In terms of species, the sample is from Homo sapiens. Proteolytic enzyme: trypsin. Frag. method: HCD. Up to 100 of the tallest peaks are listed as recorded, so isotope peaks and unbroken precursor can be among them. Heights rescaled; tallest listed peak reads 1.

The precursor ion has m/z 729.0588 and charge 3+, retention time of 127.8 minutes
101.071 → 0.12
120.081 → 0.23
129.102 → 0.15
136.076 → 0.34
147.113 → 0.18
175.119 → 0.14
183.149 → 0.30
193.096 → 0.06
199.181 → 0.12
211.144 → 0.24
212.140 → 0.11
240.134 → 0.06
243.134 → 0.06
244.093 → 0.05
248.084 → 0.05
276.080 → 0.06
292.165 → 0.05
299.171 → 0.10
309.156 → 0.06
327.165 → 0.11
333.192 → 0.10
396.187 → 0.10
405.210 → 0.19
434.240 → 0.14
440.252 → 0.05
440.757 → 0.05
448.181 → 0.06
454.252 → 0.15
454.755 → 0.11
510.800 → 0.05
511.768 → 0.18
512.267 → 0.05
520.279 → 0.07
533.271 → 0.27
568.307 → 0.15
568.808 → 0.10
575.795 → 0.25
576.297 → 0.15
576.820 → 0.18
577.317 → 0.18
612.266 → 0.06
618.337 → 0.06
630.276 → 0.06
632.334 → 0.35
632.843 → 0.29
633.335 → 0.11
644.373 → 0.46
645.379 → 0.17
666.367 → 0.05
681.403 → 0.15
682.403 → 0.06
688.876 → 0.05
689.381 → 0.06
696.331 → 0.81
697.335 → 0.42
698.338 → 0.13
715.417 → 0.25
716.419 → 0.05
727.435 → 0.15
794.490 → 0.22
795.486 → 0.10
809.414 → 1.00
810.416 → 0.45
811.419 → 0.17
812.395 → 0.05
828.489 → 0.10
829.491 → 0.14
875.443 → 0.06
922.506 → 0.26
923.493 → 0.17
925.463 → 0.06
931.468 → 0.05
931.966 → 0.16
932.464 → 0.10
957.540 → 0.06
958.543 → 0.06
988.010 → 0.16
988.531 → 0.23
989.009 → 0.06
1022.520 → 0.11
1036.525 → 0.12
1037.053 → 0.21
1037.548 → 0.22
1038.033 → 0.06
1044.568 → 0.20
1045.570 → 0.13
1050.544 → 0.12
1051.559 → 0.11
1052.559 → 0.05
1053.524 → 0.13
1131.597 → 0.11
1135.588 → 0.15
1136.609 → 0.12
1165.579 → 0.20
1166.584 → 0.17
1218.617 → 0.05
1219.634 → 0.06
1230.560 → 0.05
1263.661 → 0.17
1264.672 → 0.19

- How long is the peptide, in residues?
  Residues: 18.

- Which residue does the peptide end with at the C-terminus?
  R (arginine).

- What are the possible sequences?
    LPILRSNPEDQILYQTER (0.99)

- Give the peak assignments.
  175.119: y(1)
405.210: y(3)
533.271: y(4)
696.331: y(5)
809.414: y(6)
922.506: y(7)
1050.544: y(8)
1165.579: y(9)
931.468: y(15)++
988.010: y(16)++
1036.525: y(17)++
211.144: b(2)
794.490: b(7)
510.800: b(9)++
1135.588: b(10)
568.307: b(10)++
1263.661: b(11)
632.334: b(11)++
688.876: b(12)++
183.149: a(2)
244.093: internal DQ
681.403: internal PILRSN
101.071: immonium Q
136.076: immonium Y
568.808: b(10)++ iso1
682.403: internal PILRSN iso1
689.381: b(12)++ iso1
697.335: y(5) iso1
698.338: y(5) iso2
795.486: b(7) iso1
810.416: y(6) iso1
811.419: y(6) iso2
1166.584: y(9) iso1
1264.672: b(11) iso1